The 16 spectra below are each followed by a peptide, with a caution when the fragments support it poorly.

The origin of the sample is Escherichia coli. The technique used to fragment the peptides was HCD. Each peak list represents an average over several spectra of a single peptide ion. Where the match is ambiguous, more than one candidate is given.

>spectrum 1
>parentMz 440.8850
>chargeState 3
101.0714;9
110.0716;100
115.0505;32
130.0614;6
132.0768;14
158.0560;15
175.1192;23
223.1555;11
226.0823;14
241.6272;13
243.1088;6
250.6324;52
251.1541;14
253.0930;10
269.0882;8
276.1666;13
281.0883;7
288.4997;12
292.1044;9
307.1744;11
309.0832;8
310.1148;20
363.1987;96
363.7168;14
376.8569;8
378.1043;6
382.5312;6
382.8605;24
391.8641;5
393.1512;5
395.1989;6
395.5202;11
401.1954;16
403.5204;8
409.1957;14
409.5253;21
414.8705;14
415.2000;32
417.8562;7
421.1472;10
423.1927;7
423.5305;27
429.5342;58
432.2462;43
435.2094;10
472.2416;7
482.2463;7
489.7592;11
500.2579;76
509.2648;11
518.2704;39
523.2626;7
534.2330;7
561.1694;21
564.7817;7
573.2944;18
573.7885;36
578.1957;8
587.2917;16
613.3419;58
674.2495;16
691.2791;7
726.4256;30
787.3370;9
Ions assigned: 110.0716 = immonium H; 363.1987 = y3; 500.2579 = y4; 613.3419 = y5; 250.6324 = y4 2+; 432.2462 = y7 2+; 518.2704 = y9 2+; 726.4256 = y6; 175.1192 = y1; 310.1148 = int GDH; 573.2944 = y10-H2O 2+; 158.0560 = b1; 251.1541 = int HL; 363.7168 = y6 2+; 241.6272 = y4-H2O 2+; 276.1666 = y2; 509.2648 = y9-H2O 2+; 307.1744 = y5 2+; 489.7592 = y8 2+; 223.1555 = int HL-CO; 253.0930 = int DH; 435.2094 = p-NH3 3+; 101.0714 = immonium Q; 578.1957 = b5-NH3; 269.0882 = b2-NH3; 423.1927 = int GDHL; 691.2791 = b6-NH3; 482.2463 = y4-H2O; 130.0614 = a1
Shortlist:
- [+43.0058]-NQGDHLLHSTR	firm, 99%
Chemical formula: C53H85N21O19
Bond coverage: 10 of 10

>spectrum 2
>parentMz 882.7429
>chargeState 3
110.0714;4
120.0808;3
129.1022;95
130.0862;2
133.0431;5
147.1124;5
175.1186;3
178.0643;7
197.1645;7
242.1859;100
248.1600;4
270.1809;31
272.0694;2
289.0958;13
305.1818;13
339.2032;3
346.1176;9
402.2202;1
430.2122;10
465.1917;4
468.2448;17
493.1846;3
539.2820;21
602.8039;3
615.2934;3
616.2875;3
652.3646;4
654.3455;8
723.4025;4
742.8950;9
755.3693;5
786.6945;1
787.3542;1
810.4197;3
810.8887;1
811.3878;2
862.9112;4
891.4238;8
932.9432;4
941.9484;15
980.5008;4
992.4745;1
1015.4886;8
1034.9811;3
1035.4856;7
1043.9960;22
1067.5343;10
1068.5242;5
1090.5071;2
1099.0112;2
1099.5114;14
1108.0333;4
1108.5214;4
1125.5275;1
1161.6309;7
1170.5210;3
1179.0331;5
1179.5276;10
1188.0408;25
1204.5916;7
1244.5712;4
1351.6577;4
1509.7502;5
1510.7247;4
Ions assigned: 129.1022 = y1-H2O; 1043.9960 = y20 2+; 539.2820 = y5; 468.2448 = y4; 941.9484 = y18 2+; 1099.5114 = y21-NH3 2+; 305.1818 = y3; 1067.5343 = y10; 1179.5276 = y22-H2O 2+; 891.4238 = y17 2+; 1015.4886 = y19 2+; 1204.5916 = y11; 1035.4856 = y20-NH3 2+; 147.1124 = y1; 1068.5242 = y10 isotope; 755.3693 = y14 2+; 862.9112 = y16 2+; 652.3646 = y6; 980.5008 = y9; 723.4025 = y7; 248.1600 = y2; 1351.6577 = y12; 110.0714 = immonium H; 932.9432 = y18-H2O 2+; 120.0808 = immonium F; 602.8039 = y11 2+; 1034.9811 = y20-H2O 2+; 1099.0112 = y21-H2O 2+; 130.0862 = a1; 811.3878 = y15-NH3 2+ isotope; 810.8887 = y15-NH3 2+
Shortlist:
- [+58.0055]-VIC[+58.0055]QGFTGSQGTFHSEQAIAYGTK	firm, 99%
Chemical formula: C115H172N30O40S
Bond coverage: 17 of 23

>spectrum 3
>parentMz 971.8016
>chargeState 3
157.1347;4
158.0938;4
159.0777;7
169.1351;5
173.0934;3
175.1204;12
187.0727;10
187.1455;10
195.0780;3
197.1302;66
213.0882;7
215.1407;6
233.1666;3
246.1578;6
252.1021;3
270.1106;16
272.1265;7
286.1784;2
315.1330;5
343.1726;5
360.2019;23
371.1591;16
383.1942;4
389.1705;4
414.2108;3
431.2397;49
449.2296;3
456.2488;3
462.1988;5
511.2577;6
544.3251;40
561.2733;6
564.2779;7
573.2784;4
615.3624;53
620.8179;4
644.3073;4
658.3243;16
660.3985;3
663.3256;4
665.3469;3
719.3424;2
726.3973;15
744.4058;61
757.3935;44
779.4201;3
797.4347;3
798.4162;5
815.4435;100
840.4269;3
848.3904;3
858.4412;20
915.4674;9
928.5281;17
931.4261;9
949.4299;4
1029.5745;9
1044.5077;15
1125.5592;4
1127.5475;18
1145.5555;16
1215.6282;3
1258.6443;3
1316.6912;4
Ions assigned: 815.4435 = y8; 197.1302 = int TI-H2O; 744.4058 = y7; 615.3624 = y6; 431.2397 = y4; 544.3251 = y5; 360.2019 = y3; 928.5281 = y9; 726.3973 = y7-H2O; 175.1204 = y1; 187.0727 = int GE; 187.1455 = int TI-CO; 1029.5745 = y10; 159.0777 = int TG; 272.1265 = b3; 246.1578 = y2; 215.1407 = int TI; 315.1330 = int GEQ; 462.1988 = int GEQF; 343.1726 = y3-NH3; 798.4162 = y8-NH3; 389.1705 = int TGET; 1316.6912 = y13; 158.0938 = y1-NH3; 414.2108 = y4-NH3; 797.4347 = y8-H2O; 286.1784 = int TIA
Shortlist:
- GVDMAM[+15.9949]RLM[+15.9949]GEQFVTGETIAEALANAR	tentative, 40%
- GVDM[+15.9949]AMRLM[+15.9949]GEQFVTGETIAEALANAR	speculative, 30%
- GVDM[+15.9949]AM[+15.9949]RLMGEQFVTGETIAEALANAR	speculative, 25%

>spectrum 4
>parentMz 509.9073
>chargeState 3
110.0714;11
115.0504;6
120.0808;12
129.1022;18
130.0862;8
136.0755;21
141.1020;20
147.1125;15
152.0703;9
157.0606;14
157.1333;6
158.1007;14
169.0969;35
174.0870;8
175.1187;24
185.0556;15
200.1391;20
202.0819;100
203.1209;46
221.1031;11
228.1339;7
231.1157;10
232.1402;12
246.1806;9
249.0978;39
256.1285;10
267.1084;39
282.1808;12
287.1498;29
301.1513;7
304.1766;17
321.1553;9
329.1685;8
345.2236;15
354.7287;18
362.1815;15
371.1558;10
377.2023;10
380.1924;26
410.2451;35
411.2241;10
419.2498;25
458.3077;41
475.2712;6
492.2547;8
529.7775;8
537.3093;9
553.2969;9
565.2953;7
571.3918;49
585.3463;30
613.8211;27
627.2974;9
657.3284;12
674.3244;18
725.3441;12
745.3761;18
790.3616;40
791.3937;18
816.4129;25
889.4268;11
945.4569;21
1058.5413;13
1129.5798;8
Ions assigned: 287.1498 = b2-NH3; 136.0755 = immonium Y; 674.3244 = b6; 129.1022 = y1-H2O; 304.1766 = b2; 147.1125 = y1; 725.3441 = y6; 120.0808 = immonium F; 553.2969 = y4; 130.0862 = y1-NH3
Shortlist:
- FRPGTDEGDYQV[+15.9949]K	good, 90%
Chemical formula: C66H98N18O24
Bond coverage: 5 of 12

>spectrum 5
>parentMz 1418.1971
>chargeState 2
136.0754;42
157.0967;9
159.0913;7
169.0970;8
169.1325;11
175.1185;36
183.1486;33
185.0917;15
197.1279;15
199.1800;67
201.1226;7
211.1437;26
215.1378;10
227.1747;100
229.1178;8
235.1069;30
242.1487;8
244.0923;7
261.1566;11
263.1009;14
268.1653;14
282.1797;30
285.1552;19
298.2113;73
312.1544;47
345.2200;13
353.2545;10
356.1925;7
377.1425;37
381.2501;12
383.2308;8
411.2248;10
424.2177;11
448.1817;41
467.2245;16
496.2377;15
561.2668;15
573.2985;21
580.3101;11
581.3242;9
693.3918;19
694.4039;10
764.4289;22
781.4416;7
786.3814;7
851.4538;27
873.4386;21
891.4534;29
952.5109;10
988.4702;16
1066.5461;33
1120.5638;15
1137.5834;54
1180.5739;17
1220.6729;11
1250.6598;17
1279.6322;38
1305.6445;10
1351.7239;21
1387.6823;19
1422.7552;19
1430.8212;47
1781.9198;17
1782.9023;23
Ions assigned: 298.2113 = int ALL; 1137.5834 = y10; 136.0754 = immonium Y; 448.1817 = b4; 377.1425 = b3; 175.1185 = y1; 1066.5461 = y9; 235.1069 = a2; 851.4538 = y7; 764.4289 = y6; 1351.7239 = y12; 1422.7552 = y13; 693.3918 = y5; 1250.6598 = y11; 467.2245 = y3; 1120.5638 = y10-NH3; 561.2668 = b5; 263.1009 = b2; 580.3101 = y4; 694.4039 = y5 isotope; 952.5109 = y8
Shortlist:
- DFNALM[+15.9949]AGETSFLATLANTSALLYER	firm, 99%
Chemical formula: C125H195N31O42S
Bond coverage: 16 of 25

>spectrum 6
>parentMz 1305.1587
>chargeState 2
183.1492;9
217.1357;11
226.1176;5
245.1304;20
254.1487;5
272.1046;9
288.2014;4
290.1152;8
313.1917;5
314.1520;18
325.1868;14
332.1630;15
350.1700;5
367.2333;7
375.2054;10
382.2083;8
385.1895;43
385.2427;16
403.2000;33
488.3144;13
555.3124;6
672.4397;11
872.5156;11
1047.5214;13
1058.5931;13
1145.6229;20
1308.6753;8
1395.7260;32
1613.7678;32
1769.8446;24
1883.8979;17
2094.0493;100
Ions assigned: 2094.0493 = y19; 385.1895 = b4-H2O; 403.2000 = b4; 1613.7678 = y14; 1395.7260 = y12; 1769.8446 = y16; 1145.6229 = y10; 245.1304 = b2; 314.1520 = b3-H2O; 1883.8979 = y17; 385.2427 = int AISL; 332.1630 = b3; 325.1868 = int PLN; 1058.5931 = y9; 488.3144 = y4; 1047.5214 = y19 2+; 672.4397 = y6; 217.1357 = a2; 872.5156 = y8; 375.2054 = a4; 272.1046 = int MSA-H2O; 382.2083 = int PLNG; 290.1152 = int MSA; 1308.6753 = y11; 288.2014 = y2
Shortlist:
- LMSAIPLNGVCDSYSWAEAISLLR	firm, 99%
Chemical formula: C116H185N29O35S2
Bond coverage: 15 of 23

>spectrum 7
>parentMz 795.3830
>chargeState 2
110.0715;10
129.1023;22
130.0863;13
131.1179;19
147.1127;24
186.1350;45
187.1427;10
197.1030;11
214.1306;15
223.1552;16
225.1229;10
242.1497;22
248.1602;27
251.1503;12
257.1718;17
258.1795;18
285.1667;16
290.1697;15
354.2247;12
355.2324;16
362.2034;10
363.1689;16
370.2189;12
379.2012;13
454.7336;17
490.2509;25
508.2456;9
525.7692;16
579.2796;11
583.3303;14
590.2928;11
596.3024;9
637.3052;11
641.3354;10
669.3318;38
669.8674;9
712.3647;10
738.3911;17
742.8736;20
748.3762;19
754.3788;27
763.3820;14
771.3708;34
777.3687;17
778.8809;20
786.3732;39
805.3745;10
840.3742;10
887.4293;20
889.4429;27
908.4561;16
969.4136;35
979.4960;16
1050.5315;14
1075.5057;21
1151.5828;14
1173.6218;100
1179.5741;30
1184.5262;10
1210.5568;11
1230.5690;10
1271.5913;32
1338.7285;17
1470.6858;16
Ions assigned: 786.3732 = p-H2O 2+; 889.4429 = y9; 248.1602 = y2; 147.1127 = y1; 129.1023 = y1-H2O; 1075.5057 = y11; 379.2012 = y3; 130.0863 = y1-NH3; 637.3052 = y13 2+; 579.2796 = y5; 508.2456 = y4
Shortlist:
- GR[+31.9898]APTGEPAAAAEMTK	firm, 99%
Chemical formula: C64H108N20O25S
Bond coverage: 8 of 15

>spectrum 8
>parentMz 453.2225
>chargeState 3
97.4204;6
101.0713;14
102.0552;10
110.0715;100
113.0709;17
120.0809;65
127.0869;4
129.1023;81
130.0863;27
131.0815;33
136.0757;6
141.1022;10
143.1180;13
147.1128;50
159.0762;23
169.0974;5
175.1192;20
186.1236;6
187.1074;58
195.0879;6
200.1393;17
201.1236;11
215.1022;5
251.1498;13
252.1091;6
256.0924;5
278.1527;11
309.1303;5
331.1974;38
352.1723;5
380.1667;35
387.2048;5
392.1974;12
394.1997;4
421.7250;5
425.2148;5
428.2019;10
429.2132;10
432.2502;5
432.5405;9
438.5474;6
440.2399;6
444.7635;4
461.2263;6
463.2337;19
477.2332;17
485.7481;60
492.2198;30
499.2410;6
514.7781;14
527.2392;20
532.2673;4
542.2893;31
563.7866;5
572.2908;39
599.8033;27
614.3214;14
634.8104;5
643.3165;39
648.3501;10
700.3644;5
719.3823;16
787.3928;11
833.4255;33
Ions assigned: 110.0715 = immonium H; 129.1023 = y1-H2O; 147.1128 = y1; 131.0815 = a2; 130.0863 = y1-NH3; 159.0762 = b2; 463.2337 = y4; 392.1974 = y3; 278.1527 = y2; 634.8104 = y11-H2O 2+; 352.1723 = y6-NH3 2+; 256.0924 = b3-H2O
Shortlist:
- ASDLHNAK[+58.0055]ANMK	good, 90%
Chemical formula: C55H92N18O20S
Bond coverage: 5 of 11

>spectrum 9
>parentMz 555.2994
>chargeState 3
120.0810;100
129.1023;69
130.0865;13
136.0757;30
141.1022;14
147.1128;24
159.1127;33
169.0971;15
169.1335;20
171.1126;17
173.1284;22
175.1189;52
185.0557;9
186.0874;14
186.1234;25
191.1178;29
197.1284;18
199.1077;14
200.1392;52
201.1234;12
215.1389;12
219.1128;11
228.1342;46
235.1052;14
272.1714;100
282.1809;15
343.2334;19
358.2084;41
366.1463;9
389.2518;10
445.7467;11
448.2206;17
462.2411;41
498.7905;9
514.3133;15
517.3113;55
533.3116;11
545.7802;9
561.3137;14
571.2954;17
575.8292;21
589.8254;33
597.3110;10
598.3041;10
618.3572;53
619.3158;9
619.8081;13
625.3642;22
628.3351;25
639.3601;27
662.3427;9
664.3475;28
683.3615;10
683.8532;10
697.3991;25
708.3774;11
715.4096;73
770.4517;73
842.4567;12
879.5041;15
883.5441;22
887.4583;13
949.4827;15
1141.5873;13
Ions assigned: 715.4096 = y7; 517.3113 = y5; 618.3572 = y6; 175.1189 = y1; 358.2084 = y7 2+; 136.0757 = immonium Y; 664.3475 = b5; 186.1234 = y3-H2O 2+; 697.3991 = y7-H2O; 171.1126 = b1; 949.4827 = b8; 282.1809 = b2-NH3; 141.1022 = b2-H2O 2+; 887.4583 = y9; 533.3116 = b4; 389.2518 = y3; 366.1463 = int YAM
Shortlist:
- [+57.0215]-IKYAMIGDPTGALTR	good, 85%
- IK[+57.0215]YAMIGDPTGALTR	speculative, 10%
Chemical formula: C73H122N20O22S
Bond coverage: 9 of 14

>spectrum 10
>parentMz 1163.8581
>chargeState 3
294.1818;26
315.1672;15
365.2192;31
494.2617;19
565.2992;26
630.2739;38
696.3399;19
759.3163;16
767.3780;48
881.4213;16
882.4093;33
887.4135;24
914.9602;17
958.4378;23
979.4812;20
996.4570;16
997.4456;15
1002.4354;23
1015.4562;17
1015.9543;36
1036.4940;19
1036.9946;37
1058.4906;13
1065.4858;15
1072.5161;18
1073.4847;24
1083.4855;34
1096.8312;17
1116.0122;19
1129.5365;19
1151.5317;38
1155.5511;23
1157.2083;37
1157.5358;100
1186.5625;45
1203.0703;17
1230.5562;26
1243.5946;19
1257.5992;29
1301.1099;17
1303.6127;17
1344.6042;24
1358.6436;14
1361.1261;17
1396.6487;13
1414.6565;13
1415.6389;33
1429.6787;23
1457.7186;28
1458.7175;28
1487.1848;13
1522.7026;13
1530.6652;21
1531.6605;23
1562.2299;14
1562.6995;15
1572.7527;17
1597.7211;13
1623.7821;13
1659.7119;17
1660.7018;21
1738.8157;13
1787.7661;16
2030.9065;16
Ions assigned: 767.3780 = y7; 365.2192 = y3; 565.2992 = y5; 294.1818 = y2; 696.3399 = y6; 494.2617 = y4; 881.4213 = y8; 1414.6565 = y13
Shortlist:
- DEADEKDAIAT[+203.0794]VNKQEDANFSNNAMAEAFK	tentative, 55%
- DEADEKDAIATVN[+203.0794]KQEDANFSNNAMAEAFK	speculative, 20%
- DEADEKDAIATVNKQEDAN[+203.0794]FSNNAMAEAFK	speculative, 5%
- something else	speculative, 20%

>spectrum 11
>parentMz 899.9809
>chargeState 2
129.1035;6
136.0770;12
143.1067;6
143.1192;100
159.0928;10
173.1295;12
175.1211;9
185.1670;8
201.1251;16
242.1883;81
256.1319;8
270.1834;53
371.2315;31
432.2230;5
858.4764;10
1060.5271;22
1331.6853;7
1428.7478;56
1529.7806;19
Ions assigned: 143.1192 = a1; 242.1883 = a2; 1428.7478 = y13; 270.1834 = b2; 371.2315 = b3; 1060.5271 = y9; 1529.7806 = y14; 201.1251 = int VT; 173.1295 = int VT-CO; 858.4764 = y7; 175.1211 = y1; 256.1319 = int TPG; 1331.6853 = y12; 432.2230 = y3
Shortlist:
- [+57.0215]-IVTPGTISDEALLQER	good, 90%
Chemical formula: C77H131N21O28
Bond coverage: 7 of 15

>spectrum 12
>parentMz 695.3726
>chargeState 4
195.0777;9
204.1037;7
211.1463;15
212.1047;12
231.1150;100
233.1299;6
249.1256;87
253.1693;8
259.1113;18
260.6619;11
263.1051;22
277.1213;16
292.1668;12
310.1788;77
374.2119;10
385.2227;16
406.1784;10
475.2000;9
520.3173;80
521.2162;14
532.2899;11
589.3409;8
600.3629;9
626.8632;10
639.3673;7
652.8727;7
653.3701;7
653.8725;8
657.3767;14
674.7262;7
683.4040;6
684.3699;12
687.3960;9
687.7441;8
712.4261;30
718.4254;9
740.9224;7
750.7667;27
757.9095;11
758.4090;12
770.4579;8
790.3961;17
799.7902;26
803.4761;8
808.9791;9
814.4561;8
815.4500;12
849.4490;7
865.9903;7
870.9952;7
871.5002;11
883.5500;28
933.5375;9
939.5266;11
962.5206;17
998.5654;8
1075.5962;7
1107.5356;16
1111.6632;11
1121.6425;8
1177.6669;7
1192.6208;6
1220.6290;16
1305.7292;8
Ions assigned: 249.1256 = a2; 520.3173 = y4; 310.1788 = y2; 883.5500 = y7; 263.1051 = int FD; 259.1113 = b2-H2O; 790.3961 = b6-H2O; 1107.5356 = b9-H2O; 277.1213 = b2; 385.2227 = int DLR; 1220.6290 = b10-H2O; 211.1463 = int PI; 521.2162 = b4-H2O; 657.3767 = y5; 292.1668 = y2-H2O; 1111.6632 = y9; 532.2899 = int FDLR; 260.6619 = y4 2+; 406.1784 = b3-H2O; 374.2119 = int PIY; 770.4579 = y6; 998.5654 = y8
Shortlist:
- EFFDLRPYGLIQM[+57.0215]LDLLHPIYK	good, 90%
Chemical formula: C133H200N30O33S
Bond coverage: 8 of 21

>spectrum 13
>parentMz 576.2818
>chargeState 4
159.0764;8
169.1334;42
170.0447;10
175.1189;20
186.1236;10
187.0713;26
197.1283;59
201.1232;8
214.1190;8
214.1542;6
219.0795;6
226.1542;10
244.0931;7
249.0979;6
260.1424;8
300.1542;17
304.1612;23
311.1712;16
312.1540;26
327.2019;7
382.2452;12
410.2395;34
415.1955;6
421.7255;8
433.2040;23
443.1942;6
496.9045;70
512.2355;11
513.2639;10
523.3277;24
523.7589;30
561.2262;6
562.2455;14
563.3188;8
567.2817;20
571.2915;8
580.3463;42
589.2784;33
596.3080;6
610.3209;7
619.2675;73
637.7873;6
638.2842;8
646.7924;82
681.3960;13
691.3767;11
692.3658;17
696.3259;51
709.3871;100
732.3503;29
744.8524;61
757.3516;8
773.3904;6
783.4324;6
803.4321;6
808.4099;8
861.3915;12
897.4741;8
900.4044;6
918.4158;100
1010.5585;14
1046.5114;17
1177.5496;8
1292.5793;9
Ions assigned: 918.4158 = y8; 646.7924 = y11 2+; 619.2675 = y5; 496.9045 = y13 3+; 744.8524 = y13 2+; 197.1283 = int PV; 696.3259 = y12 2+; 169.1334 = int PV-CO; 589.2784 = y10 2+; 523.7589 = y9 2+; 732.3503 = y6; 312.1540 = int PVD; 187.0713 = int GE; 433.2040 = y3; 304.1612 = y2; 175.1189 = y1; 300.1542 = int LGE; 1046.5114 = y9; 562.2455 = y4; 861.3915 = y7; 186.1236 = int KG; 1292.5793 = y11; 159.0764 = int GE-CO; 571.2915 = int PVDMK; 214.1190 = int NV; 1177.5496 = y10; 260.1424 = int MK; 638.2842 = y11-NH3 2+; 327.2019 = int NVL; 443.1942 = int PVDM; 637.7873 = y11-H2O 2+; 415.1955 = y3-H2O; 900.4044 = y8-H2O
Shortlist:
- [+57.0215]-IMNVLGEPVDMKGEIGEEER	tentative, 50%
- IM[+57.0215]NVLGEPVDMKGEIGEEER	tentative, 40%
- IMNVLGE[+57.0215]PVDMKGEIGEEER	speculative, 5%

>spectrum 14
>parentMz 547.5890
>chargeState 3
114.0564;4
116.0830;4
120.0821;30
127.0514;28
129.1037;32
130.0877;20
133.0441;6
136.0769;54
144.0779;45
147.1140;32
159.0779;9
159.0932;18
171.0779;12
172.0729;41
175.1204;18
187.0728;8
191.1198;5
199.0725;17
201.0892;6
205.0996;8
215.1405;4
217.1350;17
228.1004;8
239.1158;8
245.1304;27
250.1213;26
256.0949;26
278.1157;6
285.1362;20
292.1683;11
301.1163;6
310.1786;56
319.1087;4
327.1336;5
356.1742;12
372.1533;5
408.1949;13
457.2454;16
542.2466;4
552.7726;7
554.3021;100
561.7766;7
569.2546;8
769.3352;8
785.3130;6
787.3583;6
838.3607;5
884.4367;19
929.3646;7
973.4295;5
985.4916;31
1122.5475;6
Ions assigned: 554.3021 = y4; 310.1786 = y2; 136.0769 = immonium Y; 144.0779 = a2; 172.0729 = b2; 129.1037 = y1-H2O; 147.1140 = y1; 985.4916 = y8; 120.0821 = immonium F; 245.1304 = int PF; 130.0877 = y1-NH3; 285.1362 = int FH; 884.4367 = y7; 217.1350 = int PF-CO; 457.2454 = y3; 408.1949 = int PFY; 356.1742 = int AFH; 292.1683 = y2-H2O; 159.0779 = int TG; 187.0728 = int GE; 239.1158 = int HT; 561.7766 = y9 2+; 552.7726 = y9-H2O 2+; 133.0441 = immonium C(cam); 1122.5475 = y9; 201.0892 = int EA; 301.1163 = b3; 372.1533 = b4; 319.1087 = int TGC[+57.0215]
Shortlist:
- [+57.0215]-GGEAFHTGC[+57.0215]IPFYK	firm, 98%
Chemical formula: C75H105N19O21S
Bond coverage: 10 of 13

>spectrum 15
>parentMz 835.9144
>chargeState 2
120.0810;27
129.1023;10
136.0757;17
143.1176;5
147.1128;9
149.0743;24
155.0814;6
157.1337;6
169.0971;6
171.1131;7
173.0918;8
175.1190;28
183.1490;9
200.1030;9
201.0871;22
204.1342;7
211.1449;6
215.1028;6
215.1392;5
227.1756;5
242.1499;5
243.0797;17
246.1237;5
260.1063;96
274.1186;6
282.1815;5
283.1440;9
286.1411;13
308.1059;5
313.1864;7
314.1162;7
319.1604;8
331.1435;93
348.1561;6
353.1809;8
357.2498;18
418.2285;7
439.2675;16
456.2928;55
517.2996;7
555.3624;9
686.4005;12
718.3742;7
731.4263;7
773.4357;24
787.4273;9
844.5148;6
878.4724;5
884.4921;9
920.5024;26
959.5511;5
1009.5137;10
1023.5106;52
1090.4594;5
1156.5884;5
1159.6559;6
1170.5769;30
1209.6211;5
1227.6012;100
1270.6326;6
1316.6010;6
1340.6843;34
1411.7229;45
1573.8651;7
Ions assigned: 1227.6012 = y11; 260.1063 = b2; 331.1435 = b3; 456.2928 = y4; 1023.5106 = y9; 1411.7229 = y13; 1340.6843 = y12; 1170.5769 = y10; 175.1190 = y1; 120.0810 = immonium F; 920.5024 = y8; 773.4357 = y7; 243.0797 = b2-NH3; 439.2675 = y4-NH3; 686.4005 = y6; 555.3624 = y5; 200.1030 = int QA; 314.1162 = b3-NH3; 171.1131 = int LG; 313.1864 = int QAL; 169.0971 = int PA; 242.1499 = int ALG; 308.1059 = int GFC; 282.1815 = int PAI; 143.1176 = int LG-CO
Shortlist:
- MQALGFCFSMVPAIR	firm, 99%
Chemical formula: C75H119N19O18S3
Bond coverage: 11 of 14

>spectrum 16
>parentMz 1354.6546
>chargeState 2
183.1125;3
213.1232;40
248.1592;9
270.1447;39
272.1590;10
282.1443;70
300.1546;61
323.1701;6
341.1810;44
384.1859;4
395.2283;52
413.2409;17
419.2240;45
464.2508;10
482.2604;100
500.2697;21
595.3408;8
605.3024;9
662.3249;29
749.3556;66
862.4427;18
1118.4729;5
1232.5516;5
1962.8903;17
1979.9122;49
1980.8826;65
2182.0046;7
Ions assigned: 482.2604 = b5-H2O; 282.1443 = b3-H2O; 749.3556 = y7; 1980.8826 = y19-H2O; 300.1546 = b3; 395.2283 = b4-H2O; 419.2240 = y4; 213.1232 = b2; 662.3249 = y6; 500.2697 = b5; 862.4427 = y8; 413.2409 = b4; 272.1590 = a3; 605.3024 = y5; 248.1592 = y2; 595.3408 = b6-H2O
Shortlist:
- [+42.0106]-VASISLPTSC[+57.0215]ASAGTQC[+57.0215]LISGWGNTK	good, 90%
Chemical formula: C114H186N32O40S2
Bond coverage: 10 of 25